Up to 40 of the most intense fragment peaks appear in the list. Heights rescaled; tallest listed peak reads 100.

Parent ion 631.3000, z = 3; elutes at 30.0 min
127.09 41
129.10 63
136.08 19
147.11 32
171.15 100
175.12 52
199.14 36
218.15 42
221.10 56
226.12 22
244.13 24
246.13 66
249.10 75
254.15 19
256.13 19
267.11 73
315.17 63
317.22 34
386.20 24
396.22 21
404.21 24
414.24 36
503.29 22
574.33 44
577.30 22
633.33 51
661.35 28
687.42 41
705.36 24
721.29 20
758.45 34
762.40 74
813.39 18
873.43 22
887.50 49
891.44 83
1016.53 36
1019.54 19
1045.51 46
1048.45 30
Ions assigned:
175.12 y1
249.10 b2-H2O
267.11 b2
503.29 y4
574.33 y5
577.30 y10++
687.42 y6
705.36 y13++
721.29 b7-H2O
758.45 y7
813.39 y15++
887.50 y8
1016.53 y9
Suggested sequence: EHTDAGQHEEALATINR [high, 99%]
Modifications: none | Precursor mass error: -2.0 ppm | Bond coverage: 10 of 16 | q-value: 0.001 | Taxon: Salpingoeca rosetta | Measured neutral mass: 1890.878 Da

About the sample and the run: Digestion of the proteins employed trypsin.